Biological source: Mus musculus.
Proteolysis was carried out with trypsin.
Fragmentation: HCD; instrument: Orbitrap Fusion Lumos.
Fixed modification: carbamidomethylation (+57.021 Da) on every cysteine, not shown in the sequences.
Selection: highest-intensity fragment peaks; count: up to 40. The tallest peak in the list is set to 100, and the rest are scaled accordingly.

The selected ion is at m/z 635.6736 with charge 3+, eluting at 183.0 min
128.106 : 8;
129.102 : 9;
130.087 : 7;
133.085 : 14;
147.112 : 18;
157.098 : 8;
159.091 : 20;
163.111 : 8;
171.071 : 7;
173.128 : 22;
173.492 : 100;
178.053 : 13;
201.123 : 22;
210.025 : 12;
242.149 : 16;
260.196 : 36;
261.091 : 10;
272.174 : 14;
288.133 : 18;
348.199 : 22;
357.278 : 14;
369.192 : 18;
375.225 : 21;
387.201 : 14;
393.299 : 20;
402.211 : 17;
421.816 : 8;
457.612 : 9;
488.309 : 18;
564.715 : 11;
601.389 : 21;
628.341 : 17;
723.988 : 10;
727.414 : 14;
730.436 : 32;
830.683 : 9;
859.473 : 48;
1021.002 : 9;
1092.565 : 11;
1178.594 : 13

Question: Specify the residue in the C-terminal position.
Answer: K = lysine.

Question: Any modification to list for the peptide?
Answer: No, none to report.

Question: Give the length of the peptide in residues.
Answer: The peptide has 16 residues.

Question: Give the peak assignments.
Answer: y1-H2O = 129.102, y1-NH3 = 130.087, y1 = 147.112, immonium W = 159.091, a2 = 173.128, b2 = 201.123, IQ internal = 242.149, y2 = 260.196, ME internal = 261.091, TW internal = 288.133, b3-H2O = 369.192, y3 = 375.225, b3 = 387.201, y4 = 488.309, y5 = 601.389, b5 = 628.341, b6 = 727.414, y6 = 730.436, y7 = 859.473, y10 = 1178.594

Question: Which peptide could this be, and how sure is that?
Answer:
* VTWIQVSTMEELLDLK (prob. 99%)

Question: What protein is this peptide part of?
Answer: Xanthine dehydrogenase/oxidase (Xdh, Q00519), residues 236 to 251.

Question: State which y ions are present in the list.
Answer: y1, y2, y3, y4, y5, y6, y7 and y10.

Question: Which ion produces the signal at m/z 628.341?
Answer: The peak at m/z 628.341 is assigned to b5, which represents the first 5 residues (VTWIQ), charge 1+.